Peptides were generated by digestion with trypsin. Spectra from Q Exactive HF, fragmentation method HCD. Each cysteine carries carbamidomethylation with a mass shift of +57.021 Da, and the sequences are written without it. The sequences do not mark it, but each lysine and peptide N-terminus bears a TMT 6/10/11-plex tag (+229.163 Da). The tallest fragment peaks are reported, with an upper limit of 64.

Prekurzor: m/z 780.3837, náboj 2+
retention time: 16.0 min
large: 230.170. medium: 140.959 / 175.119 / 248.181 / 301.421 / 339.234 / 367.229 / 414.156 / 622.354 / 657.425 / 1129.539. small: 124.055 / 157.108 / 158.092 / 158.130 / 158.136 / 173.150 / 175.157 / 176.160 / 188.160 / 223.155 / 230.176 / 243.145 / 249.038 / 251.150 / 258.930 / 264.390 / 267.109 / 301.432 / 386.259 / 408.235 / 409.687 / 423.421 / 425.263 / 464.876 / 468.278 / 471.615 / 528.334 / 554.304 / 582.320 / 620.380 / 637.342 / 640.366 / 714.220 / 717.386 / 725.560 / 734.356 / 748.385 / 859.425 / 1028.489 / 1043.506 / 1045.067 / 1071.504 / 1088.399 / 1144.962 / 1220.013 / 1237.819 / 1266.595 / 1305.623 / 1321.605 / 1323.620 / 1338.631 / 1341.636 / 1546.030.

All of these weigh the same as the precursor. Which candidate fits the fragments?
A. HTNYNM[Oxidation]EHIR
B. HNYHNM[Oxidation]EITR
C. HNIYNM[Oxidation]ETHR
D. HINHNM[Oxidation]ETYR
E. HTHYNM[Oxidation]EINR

A; HTNYNM[Oxidation]EHIR.

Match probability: 0.99
Peaks accounted for:
175.119 y1
425.263 y3
554.304 y4
367.229 b1
468.278 b2
582.320 b3
859.425 b5
157.108 y1-H2O
158.092 y1-NH3
408.235 y3-NH3
637.342 y5-CH4SO
1028.489 y8-CH4SO
1129.539 y9-CH4SO
1071.504 b7-CH4SO
339.234 a1
748.385 precursor-CH4SO++
230.170 whole tag